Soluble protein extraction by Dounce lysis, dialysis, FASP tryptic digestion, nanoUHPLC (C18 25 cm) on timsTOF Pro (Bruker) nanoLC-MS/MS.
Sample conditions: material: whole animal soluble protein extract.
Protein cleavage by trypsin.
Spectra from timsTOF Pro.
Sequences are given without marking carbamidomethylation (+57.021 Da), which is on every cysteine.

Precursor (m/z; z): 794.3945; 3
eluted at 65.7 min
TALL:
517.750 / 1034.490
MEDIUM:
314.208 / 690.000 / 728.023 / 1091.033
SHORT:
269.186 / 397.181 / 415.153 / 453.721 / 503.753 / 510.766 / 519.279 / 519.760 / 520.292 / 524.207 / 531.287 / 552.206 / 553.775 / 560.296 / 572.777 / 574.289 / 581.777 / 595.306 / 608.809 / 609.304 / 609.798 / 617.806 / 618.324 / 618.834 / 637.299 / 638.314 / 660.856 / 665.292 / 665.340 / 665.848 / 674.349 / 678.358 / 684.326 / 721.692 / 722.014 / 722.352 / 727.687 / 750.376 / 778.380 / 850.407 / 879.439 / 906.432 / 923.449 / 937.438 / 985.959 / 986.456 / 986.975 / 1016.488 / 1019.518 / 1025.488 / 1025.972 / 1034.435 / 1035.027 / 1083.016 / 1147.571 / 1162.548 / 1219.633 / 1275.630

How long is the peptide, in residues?
21 amino acid residues.

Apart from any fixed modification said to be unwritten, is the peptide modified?
No reportable modification.

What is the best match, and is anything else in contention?
SILPSDDHLQIQPSGDFEQVR, probability 0.99

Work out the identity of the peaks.
314.208 (b3), 517.750 (y9++), 531.287 (y4), 552.206 (int. PSDDH), 553.775 (b10++), 572.777 (y10-H2O++), 581.777 (y10++), 595.306 (b6-H2O), 638.314 (y11++), 665.292 (int. PSDDHL), 665.340 (b12-H2O++), 674.349 (b12++), 678.358 (y5), 690.000 (y18+++), 727.687 (y19+++), 728.023 (y19+++ iso1), 750.376 (y13-NH3++), 850.407 (y7), 937.438 (y8), 985.959 (y17++), 986.456 (y17++ iso1), 1016.488 (y9-H2O), 1025.488 (y18-H2O++), 1025.972 (y18-NH3++), 1034.490 (y9), 1091.033 (y19++), 1147.571 (y20++), 1162.548 (y10), 1219.633 (b11), 1275.630 (y11)